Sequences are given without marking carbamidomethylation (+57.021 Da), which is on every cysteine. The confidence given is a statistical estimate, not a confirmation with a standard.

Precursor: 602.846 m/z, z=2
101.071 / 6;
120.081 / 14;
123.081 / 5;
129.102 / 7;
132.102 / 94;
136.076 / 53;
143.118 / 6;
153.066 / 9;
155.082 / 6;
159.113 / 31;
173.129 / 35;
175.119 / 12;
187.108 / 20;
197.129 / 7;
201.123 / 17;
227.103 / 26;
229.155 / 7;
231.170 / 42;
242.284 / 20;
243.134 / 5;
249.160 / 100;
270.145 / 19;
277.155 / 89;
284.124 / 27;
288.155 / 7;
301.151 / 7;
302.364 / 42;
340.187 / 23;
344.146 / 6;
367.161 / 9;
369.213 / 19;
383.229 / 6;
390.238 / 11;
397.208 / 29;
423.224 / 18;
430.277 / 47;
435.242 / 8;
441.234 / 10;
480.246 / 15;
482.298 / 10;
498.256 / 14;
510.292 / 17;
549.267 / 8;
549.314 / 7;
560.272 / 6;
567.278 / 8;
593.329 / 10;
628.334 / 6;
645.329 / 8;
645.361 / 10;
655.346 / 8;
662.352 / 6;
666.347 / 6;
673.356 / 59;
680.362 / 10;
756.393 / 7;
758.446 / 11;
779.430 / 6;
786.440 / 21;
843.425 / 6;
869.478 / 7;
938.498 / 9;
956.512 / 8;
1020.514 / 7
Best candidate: LYIGPEITSVL (near certain, 99%)
Matched intensity: 60%
Bond coverage: 6 of 10
Protein match: Membrane protein insertase YidC (yidC, Q5ZR81)
Protein positions: 315-325
Organism: Legionella pneumophila
Observed mass: 1203.677 Da
Specificity: one end was not made by the enzyme
Order not fixed by the main ion series: L1-Y2, G4-E6, T8-S9
Labelled peaks: y1 at 132.102 | y2 at 231.170 | b2 at 277.155 | b3 at 390.238 | b6 at 673.356 | b7 at 786.440 | b6-H2O at 655.346 | b8-H2O at 869.478 | b9-H2O at 956.512 | a2 at 249.160 | a6 at 645.361 | a7 at 758.446 | int GP at 155.082 | int SV-CO at 159.113 | int SV at 187.108 | int PE at 227.103 | int EI at 243.134 | int TSV-H2O at 270.145 | int GPE at 284.124 | int TSV at 288.155 | int PEI at 340.187 | int IGPE at 397.208 | int PEIT at 441.234 | imm Y at 136.076

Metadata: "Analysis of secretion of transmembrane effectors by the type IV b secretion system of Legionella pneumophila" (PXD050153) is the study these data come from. The sample under study is from Legionella pneumophila. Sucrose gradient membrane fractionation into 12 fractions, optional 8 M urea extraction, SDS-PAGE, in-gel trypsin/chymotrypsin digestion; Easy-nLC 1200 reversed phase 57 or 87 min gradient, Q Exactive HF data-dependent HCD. Digest: trypsin. Fragmentation was carried out by HCD.